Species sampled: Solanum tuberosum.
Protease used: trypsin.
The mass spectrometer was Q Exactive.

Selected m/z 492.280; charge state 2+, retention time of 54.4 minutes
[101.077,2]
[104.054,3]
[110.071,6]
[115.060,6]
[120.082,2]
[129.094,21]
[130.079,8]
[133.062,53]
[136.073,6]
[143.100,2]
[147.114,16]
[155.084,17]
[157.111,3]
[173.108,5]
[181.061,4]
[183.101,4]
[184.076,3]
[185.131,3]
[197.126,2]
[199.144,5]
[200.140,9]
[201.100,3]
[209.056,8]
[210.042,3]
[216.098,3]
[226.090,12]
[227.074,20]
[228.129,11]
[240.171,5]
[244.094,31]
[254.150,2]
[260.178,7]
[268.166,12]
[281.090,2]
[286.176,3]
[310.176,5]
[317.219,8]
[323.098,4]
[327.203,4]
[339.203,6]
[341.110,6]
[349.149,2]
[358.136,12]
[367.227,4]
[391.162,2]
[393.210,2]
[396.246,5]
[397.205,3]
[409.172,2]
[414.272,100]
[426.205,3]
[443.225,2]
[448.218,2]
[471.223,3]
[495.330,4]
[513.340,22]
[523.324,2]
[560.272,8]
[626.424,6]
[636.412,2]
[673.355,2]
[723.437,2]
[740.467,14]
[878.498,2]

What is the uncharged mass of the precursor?
The neutral mass is 982.545 Da, from (m/z − 1.00728) × 2.

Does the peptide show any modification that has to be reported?
No, none.

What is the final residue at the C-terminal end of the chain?
Lysine, i.e. K.

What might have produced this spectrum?
DQNIVPGIK
Estimated probability: 0.99
Also possible: none in contention

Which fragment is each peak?
147.114  y1
317.219  y3
414.272  y4
513.340  y5
626.424  y6
740.467  y7
244.094  b2
358.136  b3
471.223  b4
723.437  y7-NH3
341.110  b3-NH3
216.098  a2
443.225  a4
254.150  int VPG
268.166  int PGI
327.203  int NIV

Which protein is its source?
Fructose-bisphosphate aldolase (KY290_024095, A0ABQ7UPQ8), residues 135 to 143 (other genes whose proteins hold it: 2).

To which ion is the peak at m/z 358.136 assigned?
The ion b3 accounts for m/z 358.136: the first 3 residues (DQN), charge 1+.

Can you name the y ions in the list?
y1, y3, y4, y5, y6 and y7.

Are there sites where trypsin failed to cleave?
Zero missed sites.